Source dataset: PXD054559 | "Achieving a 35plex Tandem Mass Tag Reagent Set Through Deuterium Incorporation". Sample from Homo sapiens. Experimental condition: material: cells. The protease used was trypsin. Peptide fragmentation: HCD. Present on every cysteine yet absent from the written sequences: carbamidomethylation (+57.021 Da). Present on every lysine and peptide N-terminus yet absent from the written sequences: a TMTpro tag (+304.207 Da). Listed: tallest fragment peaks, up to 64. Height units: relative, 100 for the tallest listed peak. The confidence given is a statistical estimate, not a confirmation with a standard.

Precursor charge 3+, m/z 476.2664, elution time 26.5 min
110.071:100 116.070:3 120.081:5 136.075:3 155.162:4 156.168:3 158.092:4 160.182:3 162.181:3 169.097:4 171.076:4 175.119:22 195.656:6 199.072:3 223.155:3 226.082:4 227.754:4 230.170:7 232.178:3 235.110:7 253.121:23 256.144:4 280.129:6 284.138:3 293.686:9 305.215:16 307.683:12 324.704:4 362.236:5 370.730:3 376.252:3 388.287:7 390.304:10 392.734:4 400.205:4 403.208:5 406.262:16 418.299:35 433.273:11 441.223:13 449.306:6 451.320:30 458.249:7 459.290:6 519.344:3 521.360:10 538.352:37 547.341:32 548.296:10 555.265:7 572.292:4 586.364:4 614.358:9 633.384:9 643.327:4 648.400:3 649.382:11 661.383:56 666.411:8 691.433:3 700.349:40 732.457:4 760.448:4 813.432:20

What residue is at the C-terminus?
R = arginine.

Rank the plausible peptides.
TAHLGANPWR
Est. probability: 99%

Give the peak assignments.
mz,ion
110.071,imm H
158.092,y1-NH3+
175.119,y1+
305.215,intact tag
307.683,b3++
392.734,b5++
406.262,b1+
441.223,y3-NH3+
449.306,a2+
458.249,y3+
459.290,b2-H2O+
555.265,y4-NH3+
572.292,y4+
586.364,a3+
614.358,b3+
643.327,y5+
700.349,y6+
813.432,y7+

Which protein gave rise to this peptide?
Platelet glycoprotein Ib beta chain (GP1BB, P13224), residues 83 to 92.

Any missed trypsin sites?
No.

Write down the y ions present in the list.
y1, y3, y4, y5, y6 and y7.